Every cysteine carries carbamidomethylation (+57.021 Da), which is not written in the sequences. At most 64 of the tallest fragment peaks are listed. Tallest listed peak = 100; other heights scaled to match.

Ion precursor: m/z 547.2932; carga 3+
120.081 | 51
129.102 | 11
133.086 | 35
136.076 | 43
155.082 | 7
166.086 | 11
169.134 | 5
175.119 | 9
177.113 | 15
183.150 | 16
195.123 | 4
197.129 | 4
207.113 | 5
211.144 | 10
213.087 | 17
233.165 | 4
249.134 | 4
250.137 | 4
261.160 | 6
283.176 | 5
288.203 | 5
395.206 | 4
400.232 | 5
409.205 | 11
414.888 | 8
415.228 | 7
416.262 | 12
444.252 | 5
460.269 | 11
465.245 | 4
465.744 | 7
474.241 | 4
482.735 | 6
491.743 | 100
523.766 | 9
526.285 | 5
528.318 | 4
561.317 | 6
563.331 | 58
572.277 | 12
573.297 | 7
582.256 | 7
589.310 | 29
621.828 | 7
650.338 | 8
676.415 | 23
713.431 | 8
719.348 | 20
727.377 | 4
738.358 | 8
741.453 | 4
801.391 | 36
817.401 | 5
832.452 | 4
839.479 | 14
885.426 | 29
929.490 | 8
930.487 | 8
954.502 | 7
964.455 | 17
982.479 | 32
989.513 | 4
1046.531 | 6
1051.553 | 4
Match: RVGFEPDYLFQLR, probability 0.99
Chemical formula: C77H114N20O20
Precursor error: +3.6 ppm
Backbone bonds with an ion: 9 of 12
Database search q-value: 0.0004
Neutral mass: 1638.858 Da
Order taken from the database: R1-F4
Labelled peaks:
120.081 | 51 b2-NH3++
129.102 | 11 ?
133.086 | 35 ?
136.076 | 43 immonium Y
155.082 | 7 ?
166.086 | 11 ?
169.134 | 5 ?
175.119 | 9 y1+
177.113 | 15 ?
183.150 | 16 ?
195.123 | 4 ?
197.129 | 4 ?
207.113 | 5 ?
211.144 | 10 ?
213.087 | 17 PD internal
233.165 | 4 LF-CO internal
249.134 | 4 ?
250.137 | 4 ?
261.160 | 6 LF internal
283.176 | 5 ?
288.203 | 5 y2+
395.206 | 4 ?
400.232 | 5 ?
409.205 | 11 ?
414.888 | 8 ?
415.228 | 7 ?
416.262 | 12 y3+
444.252 | 5 ?
460.269 | 11 b4+
465.245 | 4 ?
465.744 | 7 ?
474.241 | 4 ?
482.735 | 6 b8++
491.743 | 100 ?
523.766 | 9 ?
526.285 | 5 y8++
528.318 | 4 ?
561.317 | 6 a5+
563.331 | 58 y4+
572.277 | 12 ?
573.297 | 7 ?
582.256 | 7 ?
589.310 | 29 b5+
621.828 | 7 ?
650.338 | 8 ?
676.415 | 23 y5+
713.431 | 8 ?
719.348 | 20 ?
727.377 | 4 ?
738.358 | 8 ?
741.453 | 4 ?
801.391 | 36 b7+
817.401 | 5 ?
832.452 | 4 ?
839.479 | 14 y6+
885.426 | 29 ?
929.490 | 8 ?
930.487 | 8 ?
954.502 | 7 y7+
964.455 | 17 b8+
982.479 | 32 ?
989.513 | 4 ?
1046.531 | 6 ?
1051.553 | 4 y8+

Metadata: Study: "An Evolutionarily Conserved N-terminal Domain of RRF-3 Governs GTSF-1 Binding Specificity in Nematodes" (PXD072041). The study's record names Caenorhabditis briggsae and Pristionchus pacificus. The study tests whether the nematode GTSF-1 binds the RNA-dependent RNA polymerase RRF-3, rather than PIWI, across nematode species, and maps the binding domain. Immunoprecipitation with mass spectrometry of GTSF-1 from gravid adult lysates of C. briggsae and P. pacificus was compared with rabbit IgG control pull-downs or gtsf-1 deletion animals, with 4 biological replicates. Gravid adult lysate immunoprecipitation; short SDS-PAGE run, in-gel trypsin digestion, StageTip desalting; nano-LC C18 94 min gradient on Q Exactive Plus, top 10 data-dependent acquisition, label-free quantification with MaxQuant. Conditions of this sample: material: whole animals (gravid adults); genotype: wild type; treatment: IgG control (rabbit IgG); time: adult; extract: immunoprecipitation. Protein digestion was performed with trypsin. How were the spectra acquired? On Q Exactive Plus, using HCD.